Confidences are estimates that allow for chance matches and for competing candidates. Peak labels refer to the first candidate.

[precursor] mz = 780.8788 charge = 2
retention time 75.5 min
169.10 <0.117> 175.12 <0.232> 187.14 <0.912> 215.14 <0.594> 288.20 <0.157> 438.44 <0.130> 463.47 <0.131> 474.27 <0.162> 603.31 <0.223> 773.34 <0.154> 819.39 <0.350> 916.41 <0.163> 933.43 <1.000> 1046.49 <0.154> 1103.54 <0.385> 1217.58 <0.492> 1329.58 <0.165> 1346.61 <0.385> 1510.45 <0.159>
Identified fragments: 175.12 is y1 +R, 288.20 is y2 +I, 474.27 is y4 +GE, 603.31 is y5 +E, 819.39 is y7 +SE, 933.43 is y8 +N, 1103.54 is y10 +GI, 1217.58 is y11 +N, 1346.61 is y12 +E, 215.14 is b2 +TL, 916.41 is y8-17, 1329.58 is y12-17, 187.14 is a2
Assignment: TLENGINSEEGEIR
Posterior probability: 0.99
Theoretical neutral mass: 1559.7427 Da | Matched intensity: 86% | Organism: Aquifex aeolicus

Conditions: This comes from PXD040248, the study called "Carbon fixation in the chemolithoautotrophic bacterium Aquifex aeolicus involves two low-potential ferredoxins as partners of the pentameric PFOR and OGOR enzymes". Sample source (organism): Aquifex aeolicus. Conditions of this sample: strain: VF5; material: cells; medium: SME mineral medium with thiosulfate under H2/CO2; time: late exponential phase; extract: total protein extract (5% SDS), S-Trap digestion. Digest: trypsin. Mass spectrometer Q Exactive, fragmentation HCD.